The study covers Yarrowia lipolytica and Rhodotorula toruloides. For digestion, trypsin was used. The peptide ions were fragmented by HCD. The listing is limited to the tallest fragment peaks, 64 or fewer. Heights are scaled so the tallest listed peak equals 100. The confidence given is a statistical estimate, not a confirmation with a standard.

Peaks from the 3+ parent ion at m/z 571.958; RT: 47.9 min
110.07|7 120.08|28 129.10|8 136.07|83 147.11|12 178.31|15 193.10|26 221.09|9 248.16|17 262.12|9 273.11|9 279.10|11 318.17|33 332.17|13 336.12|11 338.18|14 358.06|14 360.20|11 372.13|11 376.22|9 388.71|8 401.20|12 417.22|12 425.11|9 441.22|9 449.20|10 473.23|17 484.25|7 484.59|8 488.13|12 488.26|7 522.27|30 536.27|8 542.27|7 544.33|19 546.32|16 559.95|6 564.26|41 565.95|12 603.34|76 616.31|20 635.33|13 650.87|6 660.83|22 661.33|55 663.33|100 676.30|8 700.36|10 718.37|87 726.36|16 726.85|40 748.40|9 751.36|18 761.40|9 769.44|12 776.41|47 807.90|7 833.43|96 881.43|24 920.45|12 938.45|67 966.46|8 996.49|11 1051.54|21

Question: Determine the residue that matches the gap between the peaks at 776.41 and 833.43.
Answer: The residue mass of glycine (G) is 57.02, which matches the gap of 57.02.

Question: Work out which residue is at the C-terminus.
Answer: It is lysine (K).

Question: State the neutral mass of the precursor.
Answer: In daltons, 1712.852, from (m/z − 1.00728) × 3.

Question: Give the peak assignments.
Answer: {"147.11": "y1 +K", "248.16": "y2 +T", "376.22": "y3 +Q", "546.32": "y5 +GL", "603.34": "y6 +G", "718.37": "y7 +D", "881.43": "y8 +Y", "441.22": "y8^2", "938.45": "y9 +G", "1051.54": "y10 +L", "401.20": "b3 +RPM[Oxidation]", "564.26": "b4 +Y", "663.33": "b5 +V", "332.17": "b5^2", "776.41": "b6 +L", "388.71": "b6^2", "833.43": "b7 +G", "417.22": "b7^2", "996.49": "b8 +Y", "129.10": "y1-H2O", "700.36": "y7-H2O", "920.45": "y9-H2O", "769.44": "b7-CH4SO", "635.33": "a5", "565.95": "precursor-H2O^3", "193.10": "internal GY-CO", "221.09": "internal GY", "279.10": "internal YD", "336.12": "internal GYD", "449.20": "internal LGYD", "136.07": "imm(Y)"}

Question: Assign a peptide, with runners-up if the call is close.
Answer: RPM[Oxidation]YVLGYDGGLQTK
Certainty: high, 99%

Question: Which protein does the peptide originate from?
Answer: DEAD/DEAH box helicase (AAT19DRAFT_8680, A0A2T0AHZ2, Rhodotorula toruloides), residues 299 to 313; the same sequence is also encoded elsewhere (other genes: 3).